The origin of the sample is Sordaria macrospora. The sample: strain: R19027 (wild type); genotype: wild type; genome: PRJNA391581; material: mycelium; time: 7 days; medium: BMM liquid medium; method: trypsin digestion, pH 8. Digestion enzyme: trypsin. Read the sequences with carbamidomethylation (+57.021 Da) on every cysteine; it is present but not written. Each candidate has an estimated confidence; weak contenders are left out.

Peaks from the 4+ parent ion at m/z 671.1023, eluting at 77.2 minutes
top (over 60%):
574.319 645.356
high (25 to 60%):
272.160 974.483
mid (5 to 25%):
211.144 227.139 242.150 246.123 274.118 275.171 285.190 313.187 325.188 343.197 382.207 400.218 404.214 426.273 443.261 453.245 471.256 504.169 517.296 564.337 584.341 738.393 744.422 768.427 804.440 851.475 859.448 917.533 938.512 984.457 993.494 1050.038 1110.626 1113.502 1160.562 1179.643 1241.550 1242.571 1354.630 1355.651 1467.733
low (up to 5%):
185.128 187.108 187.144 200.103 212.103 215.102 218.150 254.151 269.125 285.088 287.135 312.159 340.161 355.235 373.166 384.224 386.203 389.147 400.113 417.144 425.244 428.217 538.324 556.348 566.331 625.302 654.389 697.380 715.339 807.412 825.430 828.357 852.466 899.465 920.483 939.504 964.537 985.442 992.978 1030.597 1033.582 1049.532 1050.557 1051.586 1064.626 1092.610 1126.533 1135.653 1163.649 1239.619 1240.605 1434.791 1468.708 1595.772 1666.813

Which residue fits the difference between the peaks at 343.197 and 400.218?
Observed 57.021, residue mass 57.021, matched to glycine (G).

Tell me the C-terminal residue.
K = lysine.

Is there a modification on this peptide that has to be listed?
The answer is no.

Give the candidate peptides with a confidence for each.
1. SALAGAILQERPNISWDDVAGLEGAK, 99%

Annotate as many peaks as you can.
185.128 -> int. AL; 187.108 -> int. DV-28; 200.103 -> int. AGA; 212.103 -> int. PN; 215.102 -> int. DV; 218.150 -> y2; 242.150 -> int. LQ; 246.123 -> int. SW-28; 254.151 -> b3-18; 272.160 -> b3; 274.118 -> int. SW; 275.171 -> y3; 313.187 -> int. ALAG; 325.188 -> b4-18; 343.197 -> b4; 355.235 -> int. ILQ; 382.207 -> b5-18; 386.203 -> y4-18; 389.147 -> int. SWD; 400.218 -> b5; 404.214 -> y4; 426.273 -> int. AILQ; 443.261 -> a6; 453.245 -> b6-18; 471.256 -> b6; 504.169 -> int. SWDD; 517.296 -> y5; 556.348 -> a7; 566.331 -> b7-18; 574.319 -> y6; 584.341 -> b7; 645.356 -> y7; 744.422 -> y8; 859.448 -> y9; 974.483 -> y10; 1049.532 -> y19^2; 1092.610 -> b11-18; 1110.626 -> b11; 1160.562 -> y11; 1434.791 -> b14

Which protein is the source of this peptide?
vesicle-fusing ATPase (SMACR_07470, A0A8S8ZIG2), residues 123 to 148.

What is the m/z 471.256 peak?
Peak at m/z 471.256, assigned b6: the first 6 residues (SALAGA), charge 1+.

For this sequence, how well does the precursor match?
The theoretical value, m/z 671.1028, yields a relative error of -0.7 ppm.

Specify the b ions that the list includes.
b3, b4, b5, b6, b7, b11 and b14.